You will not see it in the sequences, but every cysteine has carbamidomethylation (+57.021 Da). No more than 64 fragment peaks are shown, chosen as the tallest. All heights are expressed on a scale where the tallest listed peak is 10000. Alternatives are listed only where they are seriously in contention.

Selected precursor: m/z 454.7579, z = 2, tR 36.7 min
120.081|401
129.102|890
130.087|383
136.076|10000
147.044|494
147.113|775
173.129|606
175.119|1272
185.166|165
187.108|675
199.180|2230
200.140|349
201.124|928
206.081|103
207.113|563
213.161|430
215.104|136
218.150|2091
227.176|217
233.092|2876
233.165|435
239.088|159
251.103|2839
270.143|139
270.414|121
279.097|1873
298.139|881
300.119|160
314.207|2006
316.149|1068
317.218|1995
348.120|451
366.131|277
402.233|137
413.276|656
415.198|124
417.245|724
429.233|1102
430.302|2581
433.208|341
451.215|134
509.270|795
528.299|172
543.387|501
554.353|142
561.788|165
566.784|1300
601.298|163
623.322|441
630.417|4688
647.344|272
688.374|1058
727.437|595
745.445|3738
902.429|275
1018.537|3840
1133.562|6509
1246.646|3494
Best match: YDSIIVAK (99%)
Modifications: none
Formula: C42H69N9O13
Calculated mass: 907.5015 Da
Precursor error: -0.3 ppm
Explained intensity: 61%
Bonds covered: 7 of 7
Neutral mass: 907.501 Da
Fragment assignments: 129.102 [y1-H2O] | 130.087 [y1-NH3] | 136.076 [Y immonium] | 147.113 [y1] | 185.166 [IV-CO internal] | 199.180 [II-CO internal] | 200.140 [y2-H2O] | 201.124 [y2-NH3] | 213.161 [IV internal] | 218.150 [y2] | 227.176 [II internal] | 251.103 [a2] | 279.097 [b2] | 298.139 [DSI-H2O internal] | 314.207 [SII internal] | 316.149 [DSI internal] | 317.218 [y3] | 348.120 [b3-H2O] | 366.131 [b3] | 413.276 [y4-NH3] | 429.233 [DSII internal] | 430.302 [y4] | 543.387 [y5] | 630.417 [y6] | 727.437 [y7-H2O] | 745.445 [y7]

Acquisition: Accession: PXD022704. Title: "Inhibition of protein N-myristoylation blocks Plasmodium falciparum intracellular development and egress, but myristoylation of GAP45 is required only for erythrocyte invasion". Species sampled: Plasmodium falciparum 3D7. The sample: strain: 3D7; material: schizont-stage parasites (saponin-lysed infected erythrocytes); treatment: vehicle (DMSO); time: 11 hours labelling, 34 to 45 hours post-invasion; medium: RPMI 1640 with Albumax II; extract: YnMyr-labelled proteins, neutravidin enriched. Cleaved with trypsin. The spectra were recorded on Q Exactive.